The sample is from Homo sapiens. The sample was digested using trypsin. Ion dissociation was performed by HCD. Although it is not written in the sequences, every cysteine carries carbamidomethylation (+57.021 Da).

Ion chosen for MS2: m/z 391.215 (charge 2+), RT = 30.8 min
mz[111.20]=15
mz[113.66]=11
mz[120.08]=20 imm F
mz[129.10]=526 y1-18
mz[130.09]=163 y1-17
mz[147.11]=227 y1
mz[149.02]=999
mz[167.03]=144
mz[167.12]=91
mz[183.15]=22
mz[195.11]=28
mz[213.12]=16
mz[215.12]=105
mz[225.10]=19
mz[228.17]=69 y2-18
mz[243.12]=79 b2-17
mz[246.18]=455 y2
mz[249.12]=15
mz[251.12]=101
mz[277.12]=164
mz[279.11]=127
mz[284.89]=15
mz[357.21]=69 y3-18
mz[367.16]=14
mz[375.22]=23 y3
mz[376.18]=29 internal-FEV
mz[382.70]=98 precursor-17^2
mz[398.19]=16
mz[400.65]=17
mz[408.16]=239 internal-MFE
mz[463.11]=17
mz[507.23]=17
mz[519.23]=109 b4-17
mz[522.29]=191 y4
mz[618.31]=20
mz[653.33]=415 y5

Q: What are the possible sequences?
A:
- KMFEVK: 99%

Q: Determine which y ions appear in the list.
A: y1, y2, y3, y4 and y5.

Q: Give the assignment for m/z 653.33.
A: The peak at m/z 653.33 belongs to y5, i.e. the last 5 residues (MFEVK), charge 1+.

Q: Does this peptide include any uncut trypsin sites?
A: The sequence shows 1: after K1.

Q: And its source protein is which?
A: Coiled-coil domain-containing protein 134 (CCDC134, Q9H6E4), residues 37 to 42.